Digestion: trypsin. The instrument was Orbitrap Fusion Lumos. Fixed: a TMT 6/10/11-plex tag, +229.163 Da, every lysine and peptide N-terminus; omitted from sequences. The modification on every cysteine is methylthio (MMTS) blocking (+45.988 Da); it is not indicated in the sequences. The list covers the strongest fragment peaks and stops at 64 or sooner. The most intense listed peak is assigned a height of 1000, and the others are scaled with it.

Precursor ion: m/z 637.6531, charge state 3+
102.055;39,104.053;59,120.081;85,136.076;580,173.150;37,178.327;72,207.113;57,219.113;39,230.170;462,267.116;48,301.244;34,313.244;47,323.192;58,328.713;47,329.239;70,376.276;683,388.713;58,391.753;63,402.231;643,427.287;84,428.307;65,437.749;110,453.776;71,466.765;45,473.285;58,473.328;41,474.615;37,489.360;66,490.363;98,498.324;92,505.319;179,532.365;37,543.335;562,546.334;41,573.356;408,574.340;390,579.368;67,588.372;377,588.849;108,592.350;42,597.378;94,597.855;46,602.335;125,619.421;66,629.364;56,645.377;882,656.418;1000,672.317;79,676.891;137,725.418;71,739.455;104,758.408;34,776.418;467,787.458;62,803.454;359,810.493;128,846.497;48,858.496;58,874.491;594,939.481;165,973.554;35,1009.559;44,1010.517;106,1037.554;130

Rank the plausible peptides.
VVDLM(ox)AYMAS(ph)KE
Confidence: 99%
Competing matches: nothing close

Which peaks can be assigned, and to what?
m/z 505.32: y2
m/z 672.32: y3
m/z 329.24: b1
m/z 428.31: b2
m/z 543.34: b3
m/z 656.42: b4
m/z 803.45: b5
m/z 874.49: b6
m/z 1037.55: b7
m/z 574.34: y3-H3PO4
m/z 645.38: y4-H3PO4
m/z 323.19: y4-H3PO4++
m/z 776.42: y5-H3PO4
m/z 388.71: y5-H3PO4++
m/z 939.48: y6-H3PO4
m/z 1010.52: y7-H3PO4
m/z 739.46: b5-CH4SO
m/z 810.49: b6-CH4SO
m/z 973.55: b7-CH4SO
m/z 301.24: a1
m/z 846.50: a6
m/z 1009.56: a7
m/z 102.06: immonium E
m/z 104.05: immonium M
m/z 136.08: immonium Y
m/z 230.17: tag ion

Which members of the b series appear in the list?
b1, b2, b3, b4, b5, b6 and b7.

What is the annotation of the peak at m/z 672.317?
The ion at m/z 672.317 is y3, corresponding to the last 3 residues (SKE), charge 1+.

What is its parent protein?
Glyceraldehyde-3-phosphate dehydrogenase (Gapdh, P16858), residues 322 to 333 (shared; other genes: 3).